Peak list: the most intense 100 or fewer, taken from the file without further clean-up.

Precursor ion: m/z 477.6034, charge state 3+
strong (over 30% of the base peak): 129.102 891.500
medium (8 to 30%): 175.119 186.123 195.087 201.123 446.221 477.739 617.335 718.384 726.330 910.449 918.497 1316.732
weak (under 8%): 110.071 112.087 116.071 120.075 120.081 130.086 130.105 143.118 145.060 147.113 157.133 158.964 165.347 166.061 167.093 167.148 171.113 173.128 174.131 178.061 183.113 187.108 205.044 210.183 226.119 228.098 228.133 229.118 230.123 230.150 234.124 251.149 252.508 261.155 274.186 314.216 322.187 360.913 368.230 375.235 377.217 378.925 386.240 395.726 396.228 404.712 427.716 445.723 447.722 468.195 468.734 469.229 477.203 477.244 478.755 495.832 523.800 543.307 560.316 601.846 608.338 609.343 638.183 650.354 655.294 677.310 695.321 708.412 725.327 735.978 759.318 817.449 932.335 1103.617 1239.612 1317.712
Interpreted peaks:
- 175.119: y_1 +R
- 274.186: y_2 +V
- 375.235: y_3 +T
- 560.316: y_5 +GQ
- 617.335: y_6 +G
- 718.384: y_7 +T
- 817.449: y_8 +V
- 918.497: y_9 +T
- 523.800: y_10 2+ +K
- 1103.617: y_11 +G
- 601.846: y_12 2+ +V
- 1317.712: y_13 +D
- 229.118: b_2 +LD
- 543.307: y_11-H2O 2+
- 650.354: y_13-H2O 2+
- 201.123: a_2
- 386.240: internal VGKT
- 112.087: imm. R-NH3
- 230.123: b_2 M+1
Peptide matches:
  LDVGKTVTGGQTVR (0.99)
Formula: C60H107N19O21
Calculated mass: 1429.7889 Da
Precursor mass error: -0.4 ppm
Matched intensity: 23%
Bond coverage: 12 of 13
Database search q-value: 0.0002
From protein: Putative Surface associated S-layer protein (NCAV_0187, A0A2K5AP30)
Position in protein: 820-833
Taxon: Candidatus Nitrosocaldus
Order not shown by the fragments: G10-Q11

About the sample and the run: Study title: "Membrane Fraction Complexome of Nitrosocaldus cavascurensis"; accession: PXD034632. Organism of origin: Candidatus Nitrosocaldus cavascurensis. Experimental condition: material: cell membrane fraction; medium: freshwater medium with 1 mM ammonium chloride and 1 mM pyruvate; setting: bioreactor batch culture at 68 °C, pH 7.0; extract: n-dodecyl-beta-D-maltoside solubilized membrane proteins, blue-native PAGE gel bands. Protein cleavage by trypsin. Recorded on Q Exactive HF. Multiply charged fragments may be listed at their singly charged m/z, since the data were charge-deconvoluted.